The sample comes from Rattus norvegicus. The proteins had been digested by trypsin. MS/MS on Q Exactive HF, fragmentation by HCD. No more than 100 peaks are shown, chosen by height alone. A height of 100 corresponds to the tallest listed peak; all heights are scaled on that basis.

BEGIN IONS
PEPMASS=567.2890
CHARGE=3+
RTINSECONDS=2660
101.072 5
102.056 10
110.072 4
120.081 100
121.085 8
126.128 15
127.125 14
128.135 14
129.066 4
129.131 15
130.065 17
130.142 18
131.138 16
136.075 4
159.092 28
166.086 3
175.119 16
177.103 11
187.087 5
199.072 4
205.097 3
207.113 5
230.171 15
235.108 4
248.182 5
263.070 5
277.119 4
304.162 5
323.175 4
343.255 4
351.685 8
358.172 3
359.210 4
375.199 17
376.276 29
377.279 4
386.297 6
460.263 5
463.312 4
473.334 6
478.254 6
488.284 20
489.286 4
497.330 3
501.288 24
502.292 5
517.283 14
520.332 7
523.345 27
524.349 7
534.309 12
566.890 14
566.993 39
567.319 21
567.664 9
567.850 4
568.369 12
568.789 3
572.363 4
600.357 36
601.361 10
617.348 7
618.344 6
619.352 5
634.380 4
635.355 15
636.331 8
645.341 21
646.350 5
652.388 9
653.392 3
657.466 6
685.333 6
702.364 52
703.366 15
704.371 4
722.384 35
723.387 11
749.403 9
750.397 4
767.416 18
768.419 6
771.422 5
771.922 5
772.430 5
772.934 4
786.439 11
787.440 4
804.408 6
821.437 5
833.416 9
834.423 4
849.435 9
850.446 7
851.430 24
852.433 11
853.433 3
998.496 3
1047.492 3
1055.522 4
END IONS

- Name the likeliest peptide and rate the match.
  * [+229.1629]-ETGQGFESFLAER, 0.99

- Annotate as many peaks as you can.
  101.072 (imm Q), 102.056 (imm E), 120.081 (imm F), 121.085 (imm F+i), 126.128 (reporter ion), 127.125 (reporter ion), 128.135 (reporter ion), 129.131 (reporter ion), 130.142 (reporter ion), 131.138 (reporter ion), 175.119 (y1), 177.103 (int(GF-28)), 205.097 (int(GF)), 207.113 (int(SF-28)), 230.171 (cleaved tag), 235.108 (int(SF)), 277.119 (int(FE)), 304.162 (y2), 358.172 (y3-17), 359.210 (b1), 375.199 (y3), 460.263 (b2), 488.284 (y4), 489.286 (y4+i), 517.283 (b3), 617.348 (y5-18), 635.355 (y5), 645.341 (b4), 646.350 (b4+i), 685.333 (b5-17), 702.364 (b5), 703.366 (b5+i), 704.371 (b5+2i), 722.384 (y6), 723.387 (y6+i), 821.437 (a6), 833.416 (y7-18), 834.423 (y7-18+i), 849.435 (b6), 850.446 (b6+i), 851.430 (y7), 852.433 (y7+i), 853.433 (y7+2i), 998.496 (y8), 1047.492 (b8-18), 1055.522 (y9)

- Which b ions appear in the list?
  b1, b2, b3, b4, b5 and b6.

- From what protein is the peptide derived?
  RNA helicase (Mov10, A6K3P8), residues 12 to 24.